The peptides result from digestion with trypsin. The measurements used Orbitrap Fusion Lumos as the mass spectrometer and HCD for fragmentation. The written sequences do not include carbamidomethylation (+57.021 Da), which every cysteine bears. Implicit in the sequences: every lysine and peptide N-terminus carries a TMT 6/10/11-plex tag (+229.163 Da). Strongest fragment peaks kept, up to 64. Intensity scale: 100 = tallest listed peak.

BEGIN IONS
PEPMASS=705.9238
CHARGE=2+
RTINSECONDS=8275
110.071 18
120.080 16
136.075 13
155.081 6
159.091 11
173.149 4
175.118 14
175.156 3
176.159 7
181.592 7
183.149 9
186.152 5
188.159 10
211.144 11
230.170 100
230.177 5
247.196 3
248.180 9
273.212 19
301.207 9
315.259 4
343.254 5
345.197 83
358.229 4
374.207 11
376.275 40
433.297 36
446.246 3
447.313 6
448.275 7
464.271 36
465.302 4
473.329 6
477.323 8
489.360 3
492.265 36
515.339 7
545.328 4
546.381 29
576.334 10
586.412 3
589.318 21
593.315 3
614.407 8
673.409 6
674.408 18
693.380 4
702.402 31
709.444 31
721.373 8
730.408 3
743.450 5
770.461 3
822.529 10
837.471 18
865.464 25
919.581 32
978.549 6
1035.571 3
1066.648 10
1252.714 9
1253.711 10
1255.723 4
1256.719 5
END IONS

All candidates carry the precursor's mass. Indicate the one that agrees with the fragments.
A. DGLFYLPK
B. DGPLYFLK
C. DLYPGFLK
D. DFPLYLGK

The answer is D, DFPLYLGK.

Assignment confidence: confident
Fragment assignments: 376.275 (y1 +K), 433.297 (y2 +G), 546.381 (y3 +L), 709.444 (y4 +Y), 822.529 (y5 +L), 919.581 (y6 +P), 1066.648 (y7 +F), 345.197 (b1 +D), 492.265 (b2 +F), 589.318 (b3 +P), 702.402 (b4 +L), 865.464 (b5 +Y), 978.549 (b6 +L), 1035.571 (b7 +G), 464.271 (a2), 674.408 (a4), 837.471 (a5), 183.149 (int(PL-CO)), 211.144 (int(PL)), 374.207 (int(PLY)), 120.080 (imm. F), 136.075 (imm. Y), 230.170 (tag ion)